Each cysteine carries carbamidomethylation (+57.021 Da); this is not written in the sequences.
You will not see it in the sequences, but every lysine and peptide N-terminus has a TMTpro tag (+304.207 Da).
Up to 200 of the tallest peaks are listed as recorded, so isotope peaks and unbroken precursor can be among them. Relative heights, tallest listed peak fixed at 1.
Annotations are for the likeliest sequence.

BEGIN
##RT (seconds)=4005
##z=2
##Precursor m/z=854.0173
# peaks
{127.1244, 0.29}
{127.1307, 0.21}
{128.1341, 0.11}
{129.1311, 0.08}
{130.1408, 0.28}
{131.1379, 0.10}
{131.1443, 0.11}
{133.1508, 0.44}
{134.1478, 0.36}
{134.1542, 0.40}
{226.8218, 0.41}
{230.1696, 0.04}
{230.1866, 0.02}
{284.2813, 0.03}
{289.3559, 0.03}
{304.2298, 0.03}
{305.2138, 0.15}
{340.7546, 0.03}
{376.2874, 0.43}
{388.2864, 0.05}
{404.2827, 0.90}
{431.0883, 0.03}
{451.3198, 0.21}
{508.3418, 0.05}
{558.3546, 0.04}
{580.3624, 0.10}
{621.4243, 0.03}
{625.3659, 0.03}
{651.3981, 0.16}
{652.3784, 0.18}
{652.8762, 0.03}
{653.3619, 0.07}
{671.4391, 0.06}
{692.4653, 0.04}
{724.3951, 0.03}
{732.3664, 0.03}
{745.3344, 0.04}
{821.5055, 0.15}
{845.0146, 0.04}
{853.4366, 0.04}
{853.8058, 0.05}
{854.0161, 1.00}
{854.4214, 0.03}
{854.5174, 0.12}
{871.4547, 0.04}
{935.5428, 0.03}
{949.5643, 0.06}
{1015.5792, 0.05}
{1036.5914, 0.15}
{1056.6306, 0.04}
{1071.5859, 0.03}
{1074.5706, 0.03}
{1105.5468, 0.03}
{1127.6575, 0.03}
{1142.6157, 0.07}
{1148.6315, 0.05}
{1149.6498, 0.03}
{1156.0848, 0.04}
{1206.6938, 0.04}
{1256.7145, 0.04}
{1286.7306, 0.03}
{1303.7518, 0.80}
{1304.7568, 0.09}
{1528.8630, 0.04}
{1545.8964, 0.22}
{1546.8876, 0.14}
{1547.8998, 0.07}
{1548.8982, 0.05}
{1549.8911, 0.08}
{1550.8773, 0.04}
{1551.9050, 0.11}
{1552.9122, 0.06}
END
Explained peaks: y1 +K 451.32; y2 +E 580.36; y3 +A 651.40; y5 +GL 821.51; y6 +Q 949.56; y7 +S 1036.59; y9 +GI 1206.69; y10 +P 1303.75; y10++ 652.38; b1 +V 404.28; b3 +PG 558.35; b4 +I 671.44; b8 1056.63; b9 +A 1127.66; b10 +E 1256.71; y10-NH3 1286.73; a1 376.29; prec-H2O++ 845.01; prec++ 854.02; intact tag 305.21; reporter ion 127.12; reporter ion 127.13; reporter ion 128.13; reporter ion 129.13; reporter ion 130.14; reporter ion 131.14; reporter ion 131.14; reporter ion 133.15; reporter ion 134.15; reporter ion 134.15; y10++ isotope 652.88; prec++ isotope 854.52; y10 isotope 1304.76
Leading candidate: VPGISQGLAEK (very high)
Matched intensity: 76%
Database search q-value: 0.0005
Residues the ladder does not order: G7-L8

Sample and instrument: Digestion enzyme: trypsin. Spectra were acquired on Orbitrap Fusion Lumos.